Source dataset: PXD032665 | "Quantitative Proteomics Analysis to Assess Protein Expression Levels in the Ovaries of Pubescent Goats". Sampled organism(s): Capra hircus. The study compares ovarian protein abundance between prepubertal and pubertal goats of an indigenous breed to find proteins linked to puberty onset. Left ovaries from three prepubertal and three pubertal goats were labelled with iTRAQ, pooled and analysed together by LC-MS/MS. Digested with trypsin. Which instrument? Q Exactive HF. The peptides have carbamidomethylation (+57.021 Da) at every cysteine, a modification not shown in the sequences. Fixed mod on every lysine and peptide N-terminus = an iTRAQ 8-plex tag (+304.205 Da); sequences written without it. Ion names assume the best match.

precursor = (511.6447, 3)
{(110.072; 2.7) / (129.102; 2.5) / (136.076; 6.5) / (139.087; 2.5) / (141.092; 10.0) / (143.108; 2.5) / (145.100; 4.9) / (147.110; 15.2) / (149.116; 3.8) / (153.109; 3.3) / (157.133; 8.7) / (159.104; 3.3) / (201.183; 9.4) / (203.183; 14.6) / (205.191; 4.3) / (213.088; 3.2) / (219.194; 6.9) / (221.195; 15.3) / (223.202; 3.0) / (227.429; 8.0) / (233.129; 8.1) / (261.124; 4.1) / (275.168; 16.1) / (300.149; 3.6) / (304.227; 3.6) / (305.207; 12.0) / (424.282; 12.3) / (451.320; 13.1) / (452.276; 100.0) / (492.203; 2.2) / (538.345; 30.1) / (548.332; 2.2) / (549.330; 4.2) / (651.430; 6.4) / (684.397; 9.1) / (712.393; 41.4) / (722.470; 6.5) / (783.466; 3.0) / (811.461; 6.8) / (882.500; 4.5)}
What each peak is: 451.32 [y1] | 538.35 [y2] | 651.43 [y3] | 722.47 [y4] | 452.28 [b1] | 549.33 [b2] | 712.39 [b3] | 811.46 [b4] | 882.50 [b5] | 424.28 [a1] | 684.40 [a3] | 783.47 [a4] | 233.13 [PY-CO internal] | 261.12 [PY internal] | 136.08 [immonium Y]
Matches:
1. FPYVALSK (0.99)
Modified residues: only the fixed ones | Elemental formula: C60[13C]14H117N15[15N]2O17 | Bonds covered: 7 of 7